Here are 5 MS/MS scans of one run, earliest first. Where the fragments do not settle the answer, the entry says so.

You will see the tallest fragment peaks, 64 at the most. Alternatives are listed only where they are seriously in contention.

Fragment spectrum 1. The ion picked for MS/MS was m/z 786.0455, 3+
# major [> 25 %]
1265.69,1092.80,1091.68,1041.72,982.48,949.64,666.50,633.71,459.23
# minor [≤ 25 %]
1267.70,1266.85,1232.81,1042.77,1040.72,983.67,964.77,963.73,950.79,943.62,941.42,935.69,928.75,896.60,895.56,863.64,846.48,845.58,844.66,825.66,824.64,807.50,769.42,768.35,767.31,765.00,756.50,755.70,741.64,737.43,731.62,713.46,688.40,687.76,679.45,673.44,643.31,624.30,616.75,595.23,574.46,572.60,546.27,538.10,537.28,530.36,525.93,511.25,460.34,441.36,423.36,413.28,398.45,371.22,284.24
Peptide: [Carbamidomethyl]-DIKHDPSLQPWSASYDPGSAK
Probability correct: 0.30
Competing matches: DIKH[Carbamidomethyl]DPSLQPWSASYDPGSAK (confidence 0.15); DIK[Carbamidomethyl]HDPSLQPWSASYDPGSAK (confidence 0.15); D[Carbamidomethyl]IKHDPSLQPWSASYDPGSAK (confidence 0.10); another sequence or form (confidence 0.30)
Interpreted peaks, assuming the first: 574.46 = y6, 737.43 = y7, 824.64 = y8, 895.56 = y9, 982.48 = y10, 1265.69 = y12, 666.50 = b5, 1091.68 = b9, 546.27 = b9^2+, 767.31 = b13^2+, 949.64 = b16^2+, 441.36 = y5-18, 807.50 = y8-17, 459.23 = y5 or b11^3+, 633.71 = y12^2+ or b16^3+, 825.66 = y8 iso1, 896.60 = y9 iso1, 983.67 = y10 iso1, 1266.85 = y12 iso1

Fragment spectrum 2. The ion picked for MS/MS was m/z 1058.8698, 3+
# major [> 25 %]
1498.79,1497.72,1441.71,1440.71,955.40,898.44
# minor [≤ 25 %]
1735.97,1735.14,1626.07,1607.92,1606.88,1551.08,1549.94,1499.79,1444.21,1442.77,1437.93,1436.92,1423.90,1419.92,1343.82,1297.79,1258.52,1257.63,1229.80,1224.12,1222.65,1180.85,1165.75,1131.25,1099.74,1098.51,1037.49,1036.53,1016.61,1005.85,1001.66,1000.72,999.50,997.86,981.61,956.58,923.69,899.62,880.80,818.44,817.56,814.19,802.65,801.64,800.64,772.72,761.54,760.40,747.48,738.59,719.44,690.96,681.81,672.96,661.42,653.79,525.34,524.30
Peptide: not identified

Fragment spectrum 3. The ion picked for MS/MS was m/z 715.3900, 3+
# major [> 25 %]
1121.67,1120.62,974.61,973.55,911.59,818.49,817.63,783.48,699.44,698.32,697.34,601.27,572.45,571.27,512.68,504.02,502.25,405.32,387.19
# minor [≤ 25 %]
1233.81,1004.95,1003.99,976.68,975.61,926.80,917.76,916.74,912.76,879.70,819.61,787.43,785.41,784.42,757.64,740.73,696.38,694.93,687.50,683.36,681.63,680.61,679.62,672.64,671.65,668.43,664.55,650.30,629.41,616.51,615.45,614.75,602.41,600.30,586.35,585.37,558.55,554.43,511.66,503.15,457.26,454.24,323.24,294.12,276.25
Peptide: HGVYNPN[Deamidated]KIFGVTTLDIVR
Probability correct: 0.95
Competing matches: HGVYN[Deamidated]PNKIFGVTTLDIVR (confidence 0.05)
Interpreted peaks, assuming the first: 387.19 = y3, 502.25 = y4, 615.45 = y5, 817.63 = y7, 916.74 = y8, 973.55 = y9, 1120.62 = y10, 1233.81 = y11, 681.63 = y12^2+, 787.43 = y14^2+, 1003.99 = y18^2+, 294.12 = b3, 457.26 = b4, 571.27 = b5, 668.43 = b6, 783.48 = b7, 911.59 = b8, 512.68 = b9^2+, 586.35 = b10^2+, 614.75 = b11^2+, 664.55 = b12^2+, 879.70 = b16^2+, 276.25 = b3-18, 650.30 = b6-18, 504.02 = b9-18^2+, 503.15 = y4 iso1, 572.45 = b5 iso1, 784.42 = b7 iso1, 818.49 = y7 iso1, 912.76 = b8 iso1, 917.76 = y8 iso1, 974.61 = y9 iso1, 1121.67 = y10 iso1

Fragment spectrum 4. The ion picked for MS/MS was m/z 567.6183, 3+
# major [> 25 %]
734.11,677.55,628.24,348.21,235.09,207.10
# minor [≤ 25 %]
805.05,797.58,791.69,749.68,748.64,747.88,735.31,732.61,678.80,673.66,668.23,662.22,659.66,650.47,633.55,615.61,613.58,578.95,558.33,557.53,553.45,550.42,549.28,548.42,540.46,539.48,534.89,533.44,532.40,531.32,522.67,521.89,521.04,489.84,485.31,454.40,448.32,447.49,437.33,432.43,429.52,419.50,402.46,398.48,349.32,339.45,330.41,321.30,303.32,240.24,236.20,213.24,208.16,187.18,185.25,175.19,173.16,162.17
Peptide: SFLVWVNEE[Carbamidomethyl]DHLR
Probability correct: 0.30
Competing matches: SFLVWVNE[Carbamidomethyl]EDHLR (confidence 0.30); SFLVWVNEED[Carbamidomethyl]HLR (confidence 0.05); SFLVWVNEEDH[Carbamidomethyl]LR (confidence 0.05); another sequence or form (confidence 0.30)
Interpreted peaks, assuming the first: 175.19 = y1, 534.89 = y8^2+, 628.24 = y9^2+, 677.55 = y10^2+, 734.11 = y11^2+, 235.09 = b2, 348.21 = b3, 447.49 = b4, 633.55 = b5, 732.61 = b6, 207.10 = a2, 448.32 = b4 iso1

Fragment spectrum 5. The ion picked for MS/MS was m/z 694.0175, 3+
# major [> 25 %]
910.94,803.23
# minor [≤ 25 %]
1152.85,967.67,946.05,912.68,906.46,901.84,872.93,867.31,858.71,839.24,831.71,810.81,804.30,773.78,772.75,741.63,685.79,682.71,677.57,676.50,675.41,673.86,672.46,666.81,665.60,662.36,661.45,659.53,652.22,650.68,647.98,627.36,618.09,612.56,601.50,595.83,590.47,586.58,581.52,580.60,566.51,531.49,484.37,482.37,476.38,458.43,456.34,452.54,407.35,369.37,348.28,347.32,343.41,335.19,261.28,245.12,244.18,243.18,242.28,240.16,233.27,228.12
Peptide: FLSQPFQVAEVFTGH[Carbamidomethyl]MGK
Probability correct: 0.20
Competing matches: FLSQPFQVAE[Carbamidomethyl]VFTGHMGK (confidence 0.15); another sequence or form (confidence 0.65)
Interpreted peaks, assuming the first: 335.19 = y3, 803.23 = y14^2+, 910.94 = y16^2+, 261.28 = b2, 476.38 = b4, 233.27 = a2

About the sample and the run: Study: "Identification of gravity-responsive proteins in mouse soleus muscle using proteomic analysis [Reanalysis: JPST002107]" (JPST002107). Species: Mus musculus. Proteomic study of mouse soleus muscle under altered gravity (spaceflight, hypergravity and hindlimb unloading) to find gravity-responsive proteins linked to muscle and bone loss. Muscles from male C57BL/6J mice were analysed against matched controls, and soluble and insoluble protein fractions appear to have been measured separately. Soleus muscle proteins, apparently split into soluble and insoluble fractions, tryptic digestion, LC-MS/MS data-dependent acquisition on LTQ Orbitrap Elite; Mascot search against UniProt, 1% FDR; label-free quantification in Progenesis. Peptides were generated by digestion with trypsin. The mass spectrometer used was LTQ Orbitrap Elite, with CID as the fragmentation method. Expect fragment mass errors of up to 0.5 m/z.